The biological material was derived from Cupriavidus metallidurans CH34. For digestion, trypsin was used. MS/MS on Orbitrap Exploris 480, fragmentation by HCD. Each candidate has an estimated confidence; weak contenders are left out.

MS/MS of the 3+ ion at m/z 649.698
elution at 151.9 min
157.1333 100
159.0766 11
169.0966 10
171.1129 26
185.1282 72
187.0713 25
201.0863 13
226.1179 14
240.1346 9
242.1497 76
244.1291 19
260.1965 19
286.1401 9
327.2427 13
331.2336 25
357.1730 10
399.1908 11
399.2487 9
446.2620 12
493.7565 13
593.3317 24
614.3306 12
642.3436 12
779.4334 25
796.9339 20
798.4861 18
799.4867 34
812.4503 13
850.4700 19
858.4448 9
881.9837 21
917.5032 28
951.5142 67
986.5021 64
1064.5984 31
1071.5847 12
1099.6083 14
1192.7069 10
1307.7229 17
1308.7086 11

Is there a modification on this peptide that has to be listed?
No modifications to list.

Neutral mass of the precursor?
The m/z less the proton mass (1.00728), all multiplied by 3, is 1946.072 Da.

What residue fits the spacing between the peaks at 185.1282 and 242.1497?
The match is glycine (G): gap 57.0215, residue mass 57.0215.

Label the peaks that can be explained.
y2+ at 260.1965; y3+ at 331.2336; y4+ at 446.2620; y5+ at 593.3317; y7+ at 779.4334; y8+ at 850.4700; y9+ at 951.5142; y10+ at 1064.5984; y11+ at 1192.7069; y12+ at 1307.7229; y15++ at 796.9339; y17++ at 881.9837; y18++ at 917.5032; b2+ at 185.1282; b3+ at 242.1497; a2+ at 157.1333; internal-AS at 159.0766; internal-GL at 171.1129; internal-GE at 187.0713; internal-DK at 244.1291; internal-GEV at 286.1401

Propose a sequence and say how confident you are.
* IAGLGEVDKITASVFDALK (0.99)

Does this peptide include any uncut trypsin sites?
The count is 1, after K9.

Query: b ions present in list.
b2 and b3.

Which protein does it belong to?
Adenylate kinase (adk, Q1LR08), residues 203 to 221.